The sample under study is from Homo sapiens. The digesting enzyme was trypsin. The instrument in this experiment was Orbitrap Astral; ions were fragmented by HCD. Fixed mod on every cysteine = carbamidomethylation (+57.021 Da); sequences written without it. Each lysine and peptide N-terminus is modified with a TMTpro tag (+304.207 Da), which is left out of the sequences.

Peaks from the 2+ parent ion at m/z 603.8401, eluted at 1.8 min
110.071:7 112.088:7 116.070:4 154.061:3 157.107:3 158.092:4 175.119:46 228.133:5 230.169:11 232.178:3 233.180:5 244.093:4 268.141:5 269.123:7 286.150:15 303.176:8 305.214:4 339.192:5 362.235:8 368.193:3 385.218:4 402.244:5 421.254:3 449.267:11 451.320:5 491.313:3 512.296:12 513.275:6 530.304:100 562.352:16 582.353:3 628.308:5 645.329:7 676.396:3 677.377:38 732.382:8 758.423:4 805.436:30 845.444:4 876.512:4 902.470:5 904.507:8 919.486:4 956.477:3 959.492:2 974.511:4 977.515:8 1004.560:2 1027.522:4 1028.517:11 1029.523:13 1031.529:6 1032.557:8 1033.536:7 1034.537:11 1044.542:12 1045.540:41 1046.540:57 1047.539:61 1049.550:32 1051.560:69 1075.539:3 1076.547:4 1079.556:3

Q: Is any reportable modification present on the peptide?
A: Yes. Modification(s): deamidation on N4.

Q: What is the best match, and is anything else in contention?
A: GSLN(+0.98)QVQR 0.99

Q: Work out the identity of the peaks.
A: y4 530.30; y1 175.12; b4 677.38; b5 805.44; b3 562.35; y2-NH3 286.15; y4-H2O 512.30; b2 449.27; b1 362.24; b6 904.51; y2 303.18; b7 1032.56; y5 645.33; Imm-R-NH3 112.09; y4-NH3 513.28; y5-NH3 628.31; int(QV) 228.13; y3 402.24; int(N(+0.98)Q) 244.09; a6 876.51; tag ion 305.21; y7 845.44; y3-NH3 385.22; y1-NH3 158.09; y1-H2O 157.11

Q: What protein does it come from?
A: Myelin P2 protein (PMP2, P02689), residues 90 to 97.

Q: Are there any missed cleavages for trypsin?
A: Zero missed sites.

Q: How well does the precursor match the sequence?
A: Theory gives m/z 603.8417; the error is then -2.7 ppm.

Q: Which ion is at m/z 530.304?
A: m/z 530.304 is y4: the last 4 residues (QVQR), charge 1+.